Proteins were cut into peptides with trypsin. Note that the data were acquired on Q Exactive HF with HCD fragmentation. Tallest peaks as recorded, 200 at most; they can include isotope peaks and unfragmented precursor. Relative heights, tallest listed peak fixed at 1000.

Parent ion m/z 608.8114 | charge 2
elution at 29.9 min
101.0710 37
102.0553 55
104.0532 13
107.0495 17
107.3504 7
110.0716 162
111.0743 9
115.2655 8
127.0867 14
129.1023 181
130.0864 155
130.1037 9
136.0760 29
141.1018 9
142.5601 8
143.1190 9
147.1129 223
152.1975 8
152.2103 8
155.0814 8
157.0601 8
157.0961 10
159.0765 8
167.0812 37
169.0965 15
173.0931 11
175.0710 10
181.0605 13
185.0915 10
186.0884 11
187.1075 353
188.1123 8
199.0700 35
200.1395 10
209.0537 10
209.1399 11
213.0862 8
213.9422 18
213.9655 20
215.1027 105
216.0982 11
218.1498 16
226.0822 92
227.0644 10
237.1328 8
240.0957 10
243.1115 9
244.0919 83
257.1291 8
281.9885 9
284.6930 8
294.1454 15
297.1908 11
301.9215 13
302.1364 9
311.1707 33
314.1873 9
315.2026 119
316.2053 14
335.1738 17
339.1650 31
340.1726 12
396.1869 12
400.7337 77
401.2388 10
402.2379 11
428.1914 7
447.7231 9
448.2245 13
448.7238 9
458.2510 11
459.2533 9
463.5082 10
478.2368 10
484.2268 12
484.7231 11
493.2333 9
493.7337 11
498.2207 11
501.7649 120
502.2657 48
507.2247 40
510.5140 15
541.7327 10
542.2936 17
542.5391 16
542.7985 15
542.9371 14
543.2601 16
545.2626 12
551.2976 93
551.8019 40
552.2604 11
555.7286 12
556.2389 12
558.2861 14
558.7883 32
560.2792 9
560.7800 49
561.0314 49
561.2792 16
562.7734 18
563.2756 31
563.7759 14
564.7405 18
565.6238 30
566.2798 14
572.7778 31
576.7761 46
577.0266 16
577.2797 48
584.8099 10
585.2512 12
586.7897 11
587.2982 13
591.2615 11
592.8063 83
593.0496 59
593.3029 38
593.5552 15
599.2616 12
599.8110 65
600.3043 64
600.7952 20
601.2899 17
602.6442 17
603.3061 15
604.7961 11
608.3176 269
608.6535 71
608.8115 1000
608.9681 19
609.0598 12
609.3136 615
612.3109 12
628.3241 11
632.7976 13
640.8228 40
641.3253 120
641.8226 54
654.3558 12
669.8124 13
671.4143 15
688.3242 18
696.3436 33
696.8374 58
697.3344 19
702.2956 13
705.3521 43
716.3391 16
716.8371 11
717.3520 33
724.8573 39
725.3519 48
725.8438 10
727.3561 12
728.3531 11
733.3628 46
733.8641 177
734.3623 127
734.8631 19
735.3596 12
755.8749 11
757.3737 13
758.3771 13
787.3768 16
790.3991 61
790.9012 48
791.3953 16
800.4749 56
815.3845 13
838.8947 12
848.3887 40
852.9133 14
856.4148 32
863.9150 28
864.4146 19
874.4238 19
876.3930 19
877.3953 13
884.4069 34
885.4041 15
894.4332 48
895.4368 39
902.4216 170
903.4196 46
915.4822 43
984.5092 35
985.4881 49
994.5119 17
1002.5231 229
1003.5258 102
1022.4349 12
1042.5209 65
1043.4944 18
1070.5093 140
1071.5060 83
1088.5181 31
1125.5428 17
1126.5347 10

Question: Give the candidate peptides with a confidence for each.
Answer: DVSDERLSPAK 0.99

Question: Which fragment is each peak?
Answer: {"102.0553": "immonium E", "129.1023": "y1-H2O", "130.0864": "y1-NH3", "130.1037": "y1-H2O+i", "141.1018": "int PA-CO", "147.1129": "y1", "157.0961": "int SP-CO", "167.0812": "int SP-H2O", "169.0965": "int PA", "185.0915": "int SP", "187.1075": "a2", "188.1123": "a2+i", "200.1395": "y2-H2O", "215.1027": "b2", "218.1498": "y2", "297.1908": "y3-H2O", "302.1364": "b3", "315.2026": "y3", "316.2053": "y3+i", "400.7337": "y7^2", "401.2388": "y7^2+i", "402.2379": "y4", "458.2510": "y8^2", "501.7649": "y9^2", "502.2657": "y9^2+i", "542.2936": "y10-H2O^2", "542.7985": "y10-H2O^2+i", "551.2976": "y10^2", "551.8019": "y10^2+i", "599.8110": "prec-H2O^2", "600.3043": "prec-NH3^2", "608.8115": "prec^2", "609.3136": "prec^2+i", "671.4143": "y6", "815.3845": "b7", "874.4238": "a8", "884.4069": "b8-H2O", "885.4041": "b8-H2O+i", "902.4216": "b8", "903.4196": "b8+i", "915.4822": "y8", "984.5092": "y9-H2O", "985.4881": "y9-NH3", "1002.5231": "y9", "1003.5258": "y9+i", "1042.5209": "a10", "1070.5093": "b10", "1071.5060": "b10+i"}

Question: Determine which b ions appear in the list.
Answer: b2, b3, b7, b8 and b10.